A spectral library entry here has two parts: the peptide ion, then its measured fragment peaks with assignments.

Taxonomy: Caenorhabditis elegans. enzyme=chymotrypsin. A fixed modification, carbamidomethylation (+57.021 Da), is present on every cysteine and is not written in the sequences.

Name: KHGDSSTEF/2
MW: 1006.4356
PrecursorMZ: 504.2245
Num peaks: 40
102.055 20 immonium E
110.071 14 immonium H
120.081 68 immonium F
129.102 26
153.066 8
166.086 100 y1+
173.129 13
195.088 6 internal-HG
201.124 8
203.103 9 internal-TE-CO
222.116 14
231.098 13 internal-TE
231.113 24
231.124 26
266.161 22 b2+
277.119 58 y2-H2O+
310.115 12 internal-HGD
377.194 9
397.147 10 internal-HGDS
431.231 8
438.210 9 b4+
525.243 9 b5+
567.217 9
576.253 6
594.263 11 b6-H2O+
612.274 13 b6+
659.290 10
667.317 7
677.301 29
685.327 10 a7+
695.311 41 b7-H2O+
709.364 6
713.322 21 b7+
714.269 7
785.536 10
806.344 10
808.431 12
814.370 6 a8+
824.354 14 b8-H2O+
842.365 23 b8+
ID confidence: near certain, 99%

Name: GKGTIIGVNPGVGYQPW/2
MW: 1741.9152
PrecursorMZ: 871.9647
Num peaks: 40
177.112 3
181.097 2
188.071 9
193.097 5
205.097 20 y1+
208.108 2
212.103 2 internal-NP
226.155 2
254.150 6 internal-PGV
269.125 3 internal-NPG
271.140 2 internal-GVN
302.150 100 y2+
311.172 4 internal-VNP
368.193 2 internal-GVNP
385.246 3 internal-GTII
408.188 2
412.199 7 y3-H2O+
422.205 2
439.267 5 b5-H2O+
446.241 4
457.278 4 b5+
474.236 3 internal-PGVGY
491.263 5
542.367 2 a6+
552.351 3 b6-H2O+
570.362 6 b6+
602.295 13 internal-PGVGYQ
627.386 2 b7+
698.459 3 a8+
708.443 3 b8-H2O+
716.339 3
726.452 9 b8+
840.495 12 b9+
903.438 5 y8+
994.570 5 b11+
1093.640 6 b12+
1150.661 6 b13+
1171.647 2
1313.722 5 b14+
1441.784 8 b15+
ID confidence: near certain, 99%